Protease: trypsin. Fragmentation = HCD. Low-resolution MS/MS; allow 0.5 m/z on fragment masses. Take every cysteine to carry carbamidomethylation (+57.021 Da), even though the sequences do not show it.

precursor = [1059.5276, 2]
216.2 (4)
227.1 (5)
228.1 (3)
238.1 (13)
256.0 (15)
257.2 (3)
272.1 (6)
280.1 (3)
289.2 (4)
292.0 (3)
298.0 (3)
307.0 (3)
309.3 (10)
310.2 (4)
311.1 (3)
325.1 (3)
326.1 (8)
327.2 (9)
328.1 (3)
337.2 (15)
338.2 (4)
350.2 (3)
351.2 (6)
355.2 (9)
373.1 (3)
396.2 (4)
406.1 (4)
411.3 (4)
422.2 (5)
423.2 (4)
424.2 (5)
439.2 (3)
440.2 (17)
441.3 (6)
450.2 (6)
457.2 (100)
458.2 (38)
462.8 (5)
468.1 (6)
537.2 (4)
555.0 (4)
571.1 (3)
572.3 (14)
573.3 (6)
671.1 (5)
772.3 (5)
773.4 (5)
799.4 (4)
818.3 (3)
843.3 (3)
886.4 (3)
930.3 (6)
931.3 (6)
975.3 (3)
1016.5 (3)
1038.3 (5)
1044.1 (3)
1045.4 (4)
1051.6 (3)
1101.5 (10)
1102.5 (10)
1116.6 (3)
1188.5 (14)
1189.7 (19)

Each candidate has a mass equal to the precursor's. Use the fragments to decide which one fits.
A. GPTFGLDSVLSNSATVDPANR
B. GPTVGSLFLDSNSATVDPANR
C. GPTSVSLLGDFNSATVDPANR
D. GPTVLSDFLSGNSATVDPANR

The answer is GPTVLSDFLSGNSATVDPANR, option D. Matched b and y ions per candidate: 12 for A, 11 for B, 10 for C and 14 for D.

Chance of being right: 99%
Ions assigned:
y2 +NR	289.2
y4 +PA	457.2
y5 +D	572.3
y7 +TV	772.3
y8 +A	843.3
y11 +GNS	1101.5
b3 +GPT	256.0
b4 +V	355.2
b5 +L	468.1
y2-NH3	272.1
y4-H2O	439.2
b3-H2O	238.1
b4-H2O	337.2
b5-H2O	450.2
b6-H2O	537.2
b8-H2O	799.4
a4	327.2
a5 or y4-NH3	440.2
y12 or b12	1188.5
y4 isotope	458.2
y5 isotope	573.3